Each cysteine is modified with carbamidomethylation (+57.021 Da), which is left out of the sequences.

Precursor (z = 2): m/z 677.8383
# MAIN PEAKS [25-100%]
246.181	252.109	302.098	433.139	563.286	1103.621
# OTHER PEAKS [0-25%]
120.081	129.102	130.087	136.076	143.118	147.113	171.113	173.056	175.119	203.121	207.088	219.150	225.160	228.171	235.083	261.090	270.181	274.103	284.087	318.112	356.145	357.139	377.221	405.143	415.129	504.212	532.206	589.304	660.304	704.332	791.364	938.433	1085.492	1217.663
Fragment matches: y(1) = 175.12 | y(6) = 589.30 | y(7) = 704.33 | y(8) = 791.36 | y(9) = 938.43 | y(10) = 1085.49 | b(2) = 171.11 | b(3) = 270.18 | a(2) = 143.12 | F immonium = 120.08
Assignment: VAVFFSN[Deamidated]GQAASR - 99%
Modified residues: deamidation on N7; Elemental formula: C60H91N17O19; Precursor error: -4.2 ppm; Share of listed intensity explained: 22%; Bonds covered: 7 of 12; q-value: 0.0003; Protein match: Collagen alpha-5(VI) chain (Col6a5, A6H584); Residues: 1899-1911; Order not fixed by the main ion series: V1-A2, G8-S12

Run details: The sample was prepared from Mus musculus. Sample conditions: material: prostate; treatment: untreated; time: 8 weeks. The protease used was trypsin. Instrument: Q Exactive; fragmentation: HCD.